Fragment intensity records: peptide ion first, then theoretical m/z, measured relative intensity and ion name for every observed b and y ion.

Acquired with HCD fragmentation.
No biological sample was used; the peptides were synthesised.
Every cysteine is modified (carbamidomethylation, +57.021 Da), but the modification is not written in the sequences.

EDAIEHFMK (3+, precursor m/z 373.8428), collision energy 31
{147.113, 90} [y1]
{245.077, 4} [b2]
{278.153, 34} [y2]
{281.644, 30} [y4^2+]
{316.114, 1} [b3]
{346.165, 47} [y5^2+]
{348.153, 1} [b6^2+]
{402.707, 100} [y6^2+]
{425.222, 55} [y3]
{438.226, 66} [y7^2+]
{495.739, 20} [y8^2+]
{562.281, 61} [y4]
{691.323, 95} [y5]
{695.299, 2} [b6]
{804.407, 16} [y6]

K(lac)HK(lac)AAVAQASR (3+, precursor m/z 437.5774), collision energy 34
{175.119, 20} [y1]
{231.127, 2} [y4^2+]
{262.151, 12} [y2]
{266.646, 2} [y5^2+]
{269.653, 7} [b3^2+]
{305.171, 14} [b4^2+]
{333.188, 53} [y3]
{338.182, 42} [b2]
{340.690, 11} [b5^2+]
{390.224, 2} [b6^2+]
{461.247, 55} [y4]
{532.284, 100} [y5]
{538.298, 39} [b3]
{609.336, 47} [b4]
{631.352, 19} [y6]
{680.373, 75} [b5]
{702.389, 4} [y7]
{779.441, 20} [b6]
{850.478, 4} [b7]

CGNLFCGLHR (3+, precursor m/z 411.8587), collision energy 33
{175.119, 100} [y1]
{218.059, 11} [b2]
{312.178, 10} [y2]
{321.661, 5} [y5^2+]
{332.102, 27} [b3]
{395.195, 4} [y6^2+]
{425.262, 6} [y3]
{445.186, 10} [b4]
{482.283, 34} [y4]
{642.314, 38} [y5]
{789.382, 12} [y6]